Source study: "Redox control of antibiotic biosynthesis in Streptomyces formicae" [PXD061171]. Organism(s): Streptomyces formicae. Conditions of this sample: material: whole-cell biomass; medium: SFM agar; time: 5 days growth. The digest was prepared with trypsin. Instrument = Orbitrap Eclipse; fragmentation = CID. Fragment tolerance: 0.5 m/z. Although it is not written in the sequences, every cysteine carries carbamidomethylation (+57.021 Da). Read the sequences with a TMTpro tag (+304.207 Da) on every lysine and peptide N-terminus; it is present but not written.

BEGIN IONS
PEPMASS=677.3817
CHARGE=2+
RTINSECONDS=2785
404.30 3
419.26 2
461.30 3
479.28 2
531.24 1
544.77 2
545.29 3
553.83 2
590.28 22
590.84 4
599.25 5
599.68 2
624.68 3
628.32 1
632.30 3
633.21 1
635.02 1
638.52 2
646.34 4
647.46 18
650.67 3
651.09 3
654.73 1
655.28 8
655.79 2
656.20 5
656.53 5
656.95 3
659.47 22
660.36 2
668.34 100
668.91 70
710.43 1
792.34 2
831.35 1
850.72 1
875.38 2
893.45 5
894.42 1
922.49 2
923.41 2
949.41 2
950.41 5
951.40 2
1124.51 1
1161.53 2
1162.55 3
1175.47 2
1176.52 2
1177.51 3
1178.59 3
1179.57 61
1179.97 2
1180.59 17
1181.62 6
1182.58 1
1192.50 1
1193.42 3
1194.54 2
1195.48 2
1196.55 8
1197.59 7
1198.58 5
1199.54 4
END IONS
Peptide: RTGGFAGIDR
Est. probability: 0.98
Elemental formula: C52[13C]7H97N17[15N]2O17
Theoretical neutral mass: 1352.7485 Da
Mass error: +0.2 ppm
Cleavages seen: 2 of 9
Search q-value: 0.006
Taxon: Streptomyces formicae
Order taken from the database: T2-D9
Peak labels: 668.34 p-18(2+), 1179.57 b9, 659.47 b4-17, 590.28 b9(2+), 893.45 y9, 461.30 b1, 545.29 b2-17, 1162.55 b9-17, 875.38 y9-18